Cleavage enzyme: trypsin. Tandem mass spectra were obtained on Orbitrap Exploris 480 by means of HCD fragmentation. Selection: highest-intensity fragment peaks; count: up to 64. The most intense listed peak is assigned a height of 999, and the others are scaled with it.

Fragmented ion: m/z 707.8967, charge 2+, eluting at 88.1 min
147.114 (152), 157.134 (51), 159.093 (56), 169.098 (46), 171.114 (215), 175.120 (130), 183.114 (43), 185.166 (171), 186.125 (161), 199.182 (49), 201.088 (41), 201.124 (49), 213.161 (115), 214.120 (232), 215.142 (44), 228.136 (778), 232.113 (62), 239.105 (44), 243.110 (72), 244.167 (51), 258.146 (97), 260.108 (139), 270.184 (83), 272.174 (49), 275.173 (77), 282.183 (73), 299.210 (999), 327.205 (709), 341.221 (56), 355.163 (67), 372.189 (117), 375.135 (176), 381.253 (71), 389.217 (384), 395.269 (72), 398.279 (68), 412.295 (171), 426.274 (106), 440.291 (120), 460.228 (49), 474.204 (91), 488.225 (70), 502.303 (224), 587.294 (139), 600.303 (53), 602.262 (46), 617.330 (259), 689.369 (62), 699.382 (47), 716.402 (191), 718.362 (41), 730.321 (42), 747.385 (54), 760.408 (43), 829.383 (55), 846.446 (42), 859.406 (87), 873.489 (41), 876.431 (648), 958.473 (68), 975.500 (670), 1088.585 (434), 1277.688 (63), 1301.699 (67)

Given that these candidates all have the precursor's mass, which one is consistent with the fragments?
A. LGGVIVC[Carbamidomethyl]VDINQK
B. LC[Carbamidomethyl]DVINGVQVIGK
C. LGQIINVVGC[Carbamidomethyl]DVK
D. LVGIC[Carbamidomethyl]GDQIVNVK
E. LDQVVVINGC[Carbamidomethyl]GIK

A, i.e. LGGVIVC[Carbamidomethyl]VDINQK.

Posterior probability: 0.99
Peak identities: y1 = 147.114, b2 = 171.114, int. VI-CO = 185.166, int. VI = 213.161, int. GGV = 214.120, b3 = 228.136, int. VC[Carbamidomethyl]-CO = 232.113, int. NQ = 243.110, y2-NH3 = 258.146, int. VC[Carbamidomethyl] = 260.108, int. GVI = 270.184, y2 = 275.173, a4 = 299.210, b4 = 327.205, y3-NH3 = 372.189, int. C[Carbamidomethyl]VD = 375.135, y3 = 389.217, a5 = 412.295, b5 = 440.291, int. VC[Carbamidomethyl]VD = 474.204, y4 = 502.303, y5-NH3 = 600.303, y5 = 617.330, y6 = 716.402, y7-NH3 = 859.406, y7 = 876.431, y8-NH3 = 958.473, y8 = 975.500, y9 = 1088.585, y12 = 1301.699